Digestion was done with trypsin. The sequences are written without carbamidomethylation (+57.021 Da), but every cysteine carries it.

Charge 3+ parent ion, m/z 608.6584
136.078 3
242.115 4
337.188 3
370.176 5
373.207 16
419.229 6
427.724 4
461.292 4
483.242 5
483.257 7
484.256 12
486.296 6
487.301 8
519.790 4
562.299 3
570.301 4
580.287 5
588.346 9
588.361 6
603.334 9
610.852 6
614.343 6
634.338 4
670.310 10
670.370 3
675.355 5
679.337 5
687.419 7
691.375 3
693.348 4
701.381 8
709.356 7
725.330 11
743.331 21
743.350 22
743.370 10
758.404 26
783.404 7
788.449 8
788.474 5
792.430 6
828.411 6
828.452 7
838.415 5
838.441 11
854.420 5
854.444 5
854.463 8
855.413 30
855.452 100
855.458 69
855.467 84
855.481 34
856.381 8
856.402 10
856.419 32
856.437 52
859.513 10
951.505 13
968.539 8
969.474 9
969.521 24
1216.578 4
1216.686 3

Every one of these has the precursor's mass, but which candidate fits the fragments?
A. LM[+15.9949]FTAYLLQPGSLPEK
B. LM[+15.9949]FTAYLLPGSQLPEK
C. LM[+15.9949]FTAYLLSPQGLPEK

It's B: LM[+15.9949]FTAYLLPGSQLPEK. A count of matched b and y ions gives 8 for A, 11 for B and 8 for C.

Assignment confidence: high
Fragment assignments: 136.078 immonium Y; 242.115 int. PGS; 373.207 y3; 419.229 y8-H2O²⁺; 483.257 int. PGSQL; 486.296 y4; 580.287 b5; 614.343 y5; 701.381 y6; 725.330 b6-H2O; 743.350 b6; 758.404 y7; 792.430 b7-CH4SO; 838.415 b7-H2O; 838.441 y8-NH3; 855.458 y8; 856.419 b7; 951.505 b8-H2O; 968.539 y9; 969.521 b8